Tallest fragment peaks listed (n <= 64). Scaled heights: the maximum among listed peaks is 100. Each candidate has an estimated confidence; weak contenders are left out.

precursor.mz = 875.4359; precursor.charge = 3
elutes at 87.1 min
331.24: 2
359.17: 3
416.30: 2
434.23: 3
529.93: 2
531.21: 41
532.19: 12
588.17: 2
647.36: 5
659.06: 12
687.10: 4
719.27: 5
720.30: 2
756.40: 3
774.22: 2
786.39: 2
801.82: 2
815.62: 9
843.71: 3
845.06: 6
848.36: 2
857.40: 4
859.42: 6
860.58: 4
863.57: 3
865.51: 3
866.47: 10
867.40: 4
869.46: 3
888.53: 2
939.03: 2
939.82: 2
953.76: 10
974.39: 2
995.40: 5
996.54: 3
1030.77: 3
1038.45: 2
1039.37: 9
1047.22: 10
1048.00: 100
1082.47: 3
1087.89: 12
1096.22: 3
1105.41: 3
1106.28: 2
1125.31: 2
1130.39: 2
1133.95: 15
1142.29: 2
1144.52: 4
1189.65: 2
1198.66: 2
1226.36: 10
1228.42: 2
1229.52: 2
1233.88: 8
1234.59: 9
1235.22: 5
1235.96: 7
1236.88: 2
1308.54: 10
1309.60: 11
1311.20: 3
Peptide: [TMT6plex]-EGN[Deamidated]GVSISWRPSEEFPGNLYR
Reliability: firm
Other candidates: none in contention
Elemental formula: C114[13C]4H175N30[15N]O37
Calculated mass: 2623.2870 Da
Mass error: -0.4 ppm
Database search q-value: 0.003
Source protein: StAR-related lipid transfer protein 5 (Stard5, Q9EPQ7)
Location: 32-52
Taxon: Mus musculus
Identified fragments:
331.24: 2 <n/a>
359.17: 3 <b1>
416.30: 2 <n/a>
434.23: 3 <n/a>
529.93: 2 <n/a>
531.21: 41 <b3>
532.19: 12 <b3 iso1>
588.17: 2 <b4>
647.36: 5 <n/a>
659.06: 12 <b10^2>
687.10: 4 <n/a>
719.27: 5 <y6>
720.30: 2 <y6 iso1>
756.40: 3 <n/a>
774.22: 2 <b6>
786.39: 2 <n/a>
801.82: 2 <n/a>
815.62: 9 <b13^2>
843.71: 3 <n/a>
845.06: 6 <n/a>
848.36: 2 <n/a>
857.40: 4 <n/a>
859.42: 6 <a7>
860.58: 4 <n/a>
863.57: 3 <n/a>
865.51: 3 <n/a>
866.47: 10 <y7>
867.40: 4 <y7 iso1>
869.46: 3 <n/a>
888.53: 2 <n/a>
939.03: 2 <n/a>
939.82: 2 <n/a>
953.76: 10 <b15^2>
974.39: 2 <b8>
995.40: 5 <y8>
996.54: 3 <y8 iso1>
1030.77: 3 <n/a>
1038.45: 2 <n/a>
1039.37: 9 <n/a>
1047.22: 10 <n/a>
1048.00: 100 <y18^2>
1082.47: 3 <n/a>
1087.89: 12 <b18^2>
1096.22: 3 <n/a>
1105.41: 3 <n/a>
1106.28: 2 <n/a>
1125.31: 2 <n/a>
1130.39: 2 <n/a>
1133.95: 15 <y20^2>
1142.29: 2 <n/a>
1144.52: 4 <n/a>
1189.65: 2 <n/a>
1198.66: 2 <n/a>
1226.36: 10 <n/a>
1228.42: 2 <n/a>
1229.52: 2 <n/a>
1233.88: 8 <n/a>
1234.59: 9 <n/a>
1235.22: 5 <n/a>
1235.96: 7 <n/a>
1236.88: 2 <n/a>
1308.54: 10 <y11>
1309.60: 11 <n/a>
1311.20: 3 <n/a>

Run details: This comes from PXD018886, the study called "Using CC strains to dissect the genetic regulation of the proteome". Origin (species): Mus musculus. Recorded for this sample: material: liver; strain: Collaborative Cross inbred strains (mixed); mixed: 10 Collaborative Cross mice of both sexes plus pooled reference channel. Proteins were subjected to digestion with trypsin. Spectra were recorded on Orbitrap Fusion Lumos using CID fragmentation. Expect fragment mass errors of up to 0.5 m/z.